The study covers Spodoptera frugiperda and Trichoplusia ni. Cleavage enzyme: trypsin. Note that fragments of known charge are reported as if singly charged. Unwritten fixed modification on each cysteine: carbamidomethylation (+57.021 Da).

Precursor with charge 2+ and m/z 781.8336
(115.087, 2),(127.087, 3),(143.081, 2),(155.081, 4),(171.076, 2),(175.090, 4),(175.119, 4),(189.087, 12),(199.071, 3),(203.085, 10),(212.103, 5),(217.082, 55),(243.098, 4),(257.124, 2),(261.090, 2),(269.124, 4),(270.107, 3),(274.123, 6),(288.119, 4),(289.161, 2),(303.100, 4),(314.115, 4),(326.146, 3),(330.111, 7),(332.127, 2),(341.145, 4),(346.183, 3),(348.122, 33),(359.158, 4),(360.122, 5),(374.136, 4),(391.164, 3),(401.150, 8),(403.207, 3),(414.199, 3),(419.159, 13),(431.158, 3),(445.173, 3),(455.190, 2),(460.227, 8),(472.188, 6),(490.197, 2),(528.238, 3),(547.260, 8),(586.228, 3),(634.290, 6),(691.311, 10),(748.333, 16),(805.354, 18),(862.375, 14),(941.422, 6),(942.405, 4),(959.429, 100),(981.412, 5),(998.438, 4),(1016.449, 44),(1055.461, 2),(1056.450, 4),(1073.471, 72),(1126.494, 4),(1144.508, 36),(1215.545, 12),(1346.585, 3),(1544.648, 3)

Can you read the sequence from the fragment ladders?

The 2+ precursor ion, m/z 781.8336, has neutral mass 1561.653 Da.

The y ladder begins at 19.018 (water plus a proton) and is read from the C-terminus:
y1 175.119: +156.101 = R
y 289.161: +114.042 = maybe N, or G + G
y 346.183: +57.022 = G
y 403.207: +57.024 = G
y 460.227: +57.020 = G
y 547.260: +87.033 = S
y 634.290: +87.030 = S
y 691.311: +57.021 = G
y 748.333: +57.022 = G
y 805.354: +57.021 = G
y 862.375: +57.021 = G
y 959.429: +97.054 = P
y 1016.449: +57.020 = G
y 1073.471: +57.022 = G
y 1144.508: +71.037 = A
y 1215.545: +71.037 = A
y 1346.585: +131.040 = M
Step from the last y ion to MH+: 216.07 = a gap (could be D + T, or E + S, in either order)

The b series goes from the N-terminus, and its starting value is a proton (1.007):
b2 217.082: +216.075 = a gap (could be D + T, or E + S, in either order)
b3 348.122: +131.040 = M
b4 419.159: +71.037 = A
b5 490.197: +71.038 = A

That gives [216.075]MAAGGPGGGGSSGGG[114.042]R; these steps do not settle the rest.

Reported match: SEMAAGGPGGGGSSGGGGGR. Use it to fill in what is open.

SE weighs 216.075, for the gap of 216.075.
GG weighs 114.043, for the gap of 114.042.
The whole peptide comes to 1561.654 Da, against 1561.653 measured.

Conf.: 99%
Peak annotations: 115.087 AA-CO internal; 127.087 GP-CO internal; 143.081 AA internal; 155.081 GP internal; 175.090 MA-CO internal; 175.119 y1; 189.087 a2; 199.071 b2-H2O; 203.085 MA internal; 212.103 GGP internal; 217.082 b2; 257.124 AAGG internal; 261.090 EM internal; 269.124 GGPG internal; 274.123 MAA internal; 289.161 y3; 314.115 EMA-H2O internal; 326.146 PGGGG internal; 330.111 b3-H2O; 332.127 EMA internal; 346.183 y4; 348.122 b3; 391.164 a4; 401.150 b4-H2O; 403.207 y5; 419.159 b4; 460.227 y6; 472.188 b5-H2O; 490.197 b5; 528.238 y15-H2O++; 547.260 y7; 586.228 b7-H2O; 634.290 y8; 691.311 y9; 748.333 y10; 805.354 y11; 862.375 y12; 941.422 y13-H2O; 942.405 y13-NH3; 959.429 y13; 998.438 y14-H2O; 1016.449 y14; 1055.461 y15-H2O; 1056.450 y15-NH3; 1073.471 y15; 1126.494 y16-H2O; 1144.508 y16; 1215.545 y17; 1346.585 y18